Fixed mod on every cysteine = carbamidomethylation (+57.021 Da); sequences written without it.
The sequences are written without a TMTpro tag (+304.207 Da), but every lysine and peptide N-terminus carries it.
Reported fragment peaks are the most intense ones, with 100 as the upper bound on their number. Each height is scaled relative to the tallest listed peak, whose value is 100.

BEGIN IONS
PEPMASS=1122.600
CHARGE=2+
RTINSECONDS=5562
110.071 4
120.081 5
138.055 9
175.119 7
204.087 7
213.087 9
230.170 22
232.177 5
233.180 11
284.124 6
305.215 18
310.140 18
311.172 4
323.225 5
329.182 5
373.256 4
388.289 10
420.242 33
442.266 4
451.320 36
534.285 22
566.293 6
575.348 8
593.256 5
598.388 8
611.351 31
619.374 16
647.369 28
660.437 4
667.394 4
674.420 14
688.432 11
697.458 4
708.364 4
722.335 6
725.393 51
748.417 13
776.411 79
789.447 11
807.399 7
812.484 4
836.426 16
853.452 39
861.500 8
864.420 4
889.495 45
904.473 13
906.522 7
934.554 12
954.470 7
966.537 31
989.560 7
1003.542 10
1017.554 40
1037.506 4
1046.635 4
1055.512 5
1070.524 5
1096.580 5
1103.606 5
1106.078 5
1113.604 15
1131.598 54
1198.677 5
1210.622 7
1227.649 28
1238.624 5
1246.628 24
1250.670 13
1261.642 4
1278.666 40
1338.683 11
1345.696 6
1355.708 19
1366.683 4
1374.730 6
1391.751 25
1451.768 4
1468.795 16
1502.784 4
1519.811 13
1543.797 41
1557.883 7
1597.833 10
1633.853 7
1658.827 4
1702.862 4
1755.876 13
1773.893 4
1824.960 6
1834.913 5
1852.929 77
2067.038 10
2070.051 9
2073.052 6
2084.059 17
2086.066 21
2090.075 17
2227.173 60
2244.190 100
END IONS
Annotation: 451.32 is y1, 611.35 is y2, 725.39 is y3, 853.45 is y4, 966.54 is y5, 1113.60 is y6, 1227.65 is y7, 1355.71 is y8, 1468.80 is y9, 1597.83 is y10, 1824.96 is y12, 420.24 is b1, 534.29 is b2, 647.37 is b3, 776.41 is b4, 889.50 is b5, 1017.55 is b6, 1131.60 is b7, 1278.67 is b8, 1391.75 is b9, 1519.81 is b10, 1633.85 is b11, 708.36 is y3-NH3, 836.43 is y4-NH3, 1096.58 is y6-NH3, 1210.62 is y7-NH3, 1338.68 is y8-NH3, 1451.77 is y9-NH3, 904.47 is y12-NH3++, 1261.64 is b8-NH3, 1374.73 is b9-NH3, 1502.78 is b10-NH3, 619.37 is a3, 748.42 is a4, 861.50 is a5, 989.56 is a6, 1103.61 is a7, 1250.67 is a8, 2244.19 is precursor, 120.08 is imm. F, 305.22 is whole tag
Proposed peptides:
1) DNLELQNFLQNCK | 99%
Formula: C85[13C]14H160N22[15N]4O30S | Calculated mass: 2243.1865 Da | Share of listed intensity explained: 60% | Backbone bonds with an ion: 12 of 12 | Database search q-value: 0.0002 | Neutral mass: 2243.185 Da
Looks chimeric with: GVNLPGAAVDLPAVSEK, charge 2, m/z 1123.16; its peaks: 575.35 is b3, 667.39 is y3, 688.43 is b4, 934.55 is y6, 1198.68 is b10, 1557.88 is y13

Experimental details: Sample: Rattus norvegicus. Conditions of this sample: material: hippocampus; time: young adult (8 weeks old at start); tmt mix: ethanol gavage and water gavage rats; fraction: 5. Peptides were generated by digestion with trypsin. The instrument in this experiment was Q Exactive HF.